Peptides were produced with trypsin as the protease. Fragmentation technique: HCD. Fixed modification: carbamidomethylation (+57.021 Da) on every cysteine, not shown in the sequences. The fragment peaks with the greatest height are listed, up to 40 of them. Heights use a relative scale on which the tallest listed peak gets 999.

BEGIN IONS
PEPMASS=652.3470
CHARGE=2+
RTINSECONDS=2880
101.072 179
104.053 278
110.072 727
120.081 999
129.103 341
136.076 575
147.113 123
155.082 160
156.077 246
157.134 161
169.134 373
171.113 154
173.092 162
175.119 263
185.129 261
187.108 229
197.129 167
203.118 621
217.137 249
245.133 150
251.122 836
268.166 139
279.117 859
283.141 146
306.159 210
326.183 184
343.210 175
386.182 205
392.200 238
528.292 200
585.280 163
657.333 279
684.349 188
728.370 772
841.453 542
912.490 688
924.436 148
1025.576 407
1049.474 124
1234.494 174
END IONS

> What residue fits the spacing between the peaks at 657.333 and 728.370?
A difference of 71.037 is observed; it matches alanine (A), residue mass 71.037.

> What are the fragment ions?
- 120.08: immonium F
- 279.12: b2
- 251.12: a2
- 728.37: y7
- 912.49: y9
- 841.45: y8
- 1025.58: y10
- 657.33: y6
- 104.05: immonium M
- 175.12: y1
- 185.13: int IA
- 217.14: int MI-CO
- 392.20: b3
- 528.29: y5
- 326.18: y3-NH3
- 343.21: y3
- 157.13: int IA-CO
- 245.13: int MI
- 283.14: int NAP

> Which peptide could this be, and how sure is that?
FMIALAENAPAR [99%]

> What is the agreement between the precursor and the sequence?
theoretical_mz=652.3450; error=+3.1 ppm.

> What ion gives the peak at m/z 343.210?
The peak at m/z 343.210 is assigned to y3, which represents the last 3 residues (PAR), charge 1+.